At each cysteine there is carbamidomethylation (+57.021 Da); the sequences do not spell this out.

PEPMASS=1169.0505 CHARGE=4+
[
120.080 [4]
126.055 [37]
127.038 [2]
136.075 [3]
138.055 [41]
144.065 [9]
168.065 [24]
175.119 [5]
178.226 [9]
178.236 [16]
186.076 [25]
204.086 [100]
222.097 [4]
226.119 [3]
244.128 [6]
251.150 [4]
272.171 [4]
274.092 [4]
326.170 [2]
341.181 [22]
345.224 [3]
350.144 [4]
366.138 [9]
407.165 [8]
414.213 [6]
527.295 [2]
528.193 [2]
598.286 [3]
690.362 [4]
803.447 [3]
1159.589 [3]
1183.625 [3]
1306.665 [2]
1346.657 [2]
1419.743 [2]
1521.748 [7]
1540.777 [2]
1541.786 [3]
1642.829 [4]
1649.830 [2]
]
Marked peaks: no assignments
Rank 1: not identified
Observed mass: 4672.173 Da

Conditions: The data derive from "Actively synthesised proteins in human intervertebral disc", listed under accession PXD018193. Sample from Homo sapiens. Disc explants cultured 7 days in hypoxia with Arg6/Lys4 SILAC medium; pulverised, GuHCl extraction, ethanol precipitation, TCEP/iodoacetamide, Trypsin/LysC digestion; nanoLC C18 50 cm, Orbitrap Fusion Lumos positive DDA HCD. Conditions of this sample: material: annulus fibrosus; treatment: ex vivo explant culture with heavy arginine and lysine in hypoxia (1% oxygen); time: 7 days; medium: arginine- and lysine-free alpha-MEM with 10% dialysed FBS, Arg6 and Lys4. The protease here was trypsin. Mass spectrometer: Orbitrap Fusion Lumos. Fragmentation method: HCD.